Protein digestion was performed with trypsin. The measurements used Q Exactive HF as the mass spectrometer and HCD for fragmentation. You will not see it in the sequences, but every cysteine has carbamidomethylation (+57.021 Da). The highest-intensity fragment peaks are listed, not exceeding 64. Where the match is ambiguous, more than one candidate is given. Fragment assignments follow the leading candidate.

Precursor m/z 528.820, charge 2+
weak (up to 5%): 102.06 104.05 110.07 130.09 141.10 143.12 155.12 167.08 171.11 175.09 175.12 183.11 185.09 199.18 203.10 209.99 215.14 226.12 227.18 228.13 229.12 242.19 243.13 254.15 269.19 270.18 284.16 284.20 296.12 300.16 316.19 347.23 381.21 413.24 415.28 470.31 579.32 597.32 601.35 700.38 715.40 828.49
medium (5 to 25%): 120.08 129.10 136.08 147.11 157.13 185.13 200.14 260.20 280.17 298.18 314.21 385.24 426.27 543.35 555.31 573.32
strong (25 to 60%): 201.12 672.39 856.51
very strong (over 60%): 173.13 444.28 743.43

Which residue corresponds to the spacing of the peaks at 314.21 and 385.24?
Difference 71.03, in line with alanine (A) (residue mass 71.04).

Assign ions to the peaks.
147.11 (y1+ +K), 260.20 (y2+ +L), 347.23 (y3+ +S), 444.28 (y4+ +P), 573.32 (y5+ +E), 672.39 (y6+ +V), 743.43 (y7+ +A), 856.51 (y8+ +I), 201.12 (b2+ +SL), 314.21 (b3+ +I), 385.24 (b4+ +A), 129.10 (y1-H2O+), 130.09 (y1-NH3+), 242.19 (y2-H2O+), 426.27 (y4-H2O+), 555.31 (y5-H2O+), 183.11 (b2-H2O+), 173.13 (a2+), 143.12 (internal AV-CO), 157.13 (internal IA-CO), 167.08 (internal PS-H2O), 171.11 (internal AV), 185.09 (internal PS), 185.13 (internal IA), 199.18 (internal LI-CO), 227.18 (internal LI), 229.12 (internal VE), 280.17 (internal PSL-H2O), 284.20 (internal IAV), 298.18 (internal PSL), 300.16 (internal AVE), 413.24 (internal IAVE), 102.06 (immonium E)

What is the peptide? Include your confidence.
SLIAVEPSLK - secure

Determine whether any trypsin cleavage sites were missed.
No, none.

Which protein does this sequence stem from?
Protein FAM151A-like (LOC116290934, A0A6P8HDZ8, Actinia tenebrosa), residues 117 to 126.